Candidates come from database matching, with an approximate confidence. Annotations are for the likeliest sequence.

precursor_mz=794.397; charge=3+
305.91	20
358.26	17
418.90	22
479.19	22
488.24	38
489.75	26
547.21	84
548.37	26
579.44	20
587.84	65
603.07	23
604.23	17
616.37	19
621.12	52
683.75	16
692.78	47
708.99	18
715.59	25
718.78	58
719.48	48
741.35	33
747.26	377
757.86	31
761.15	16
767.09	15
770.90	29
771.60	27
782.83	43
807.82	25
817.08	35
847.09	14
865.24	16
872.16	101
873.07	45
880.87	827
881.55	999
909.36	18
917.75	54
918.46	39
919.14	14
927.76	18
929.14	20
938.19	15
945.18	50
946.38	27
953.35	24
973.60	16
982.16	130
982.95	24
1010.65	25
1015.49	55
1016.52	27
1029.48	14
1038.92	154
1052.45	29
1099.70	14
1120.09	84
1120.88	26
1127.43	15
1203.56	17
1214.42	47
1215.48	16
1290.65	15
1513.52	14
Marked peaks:
* 305.91 = b3
* 488.24 = b5-H2O
* 547.21 = y4
* 548.37 = y4 M+1
* 603.07 = b6-H2O
* 621.12 = b6
* 692.78 = y17^3
* 718.78 = y11^2
* 747.26 = y18^3
* 872.16 = y14-H2O^2
* 880.87 = y14^2
* 917.75 = b16^2
* 945.18 = b9
* 946.38 = b9 M+1
* 953.35 = y7
* 982.16 = y16^2
* 1038.92 = y17^2
* 1120.09 = y18^2
First choice: AAYLSDPRAPPC[+57.0215]EYKDWLTK (very strong)
Elemental formula: C108H161N27O32S
Monoisotopic mass: 2380.1522 Da
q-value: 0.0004
Source protein: DNA-dependent protein kinase catalytic subunit (PRKDC, P78527)
Position in protein: 3826-3845
Stretches of unproven order: S5-D6, P7-A9, P10-E13, Y14-D16, W17-K20

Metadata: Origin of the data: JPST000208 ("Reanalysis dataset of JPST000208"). Organism(s): Homo sapiens. Sample details: material: cultured cells; health: colorectal cancer; mixed cell lines: SW480 (non-metastatic) and SW620 (metastatic). The peptides result from digestion with trypsin. Which instrument? LTQ Orbitrap Velos. The fragment scans are low resolution (about ±0.5 m/z).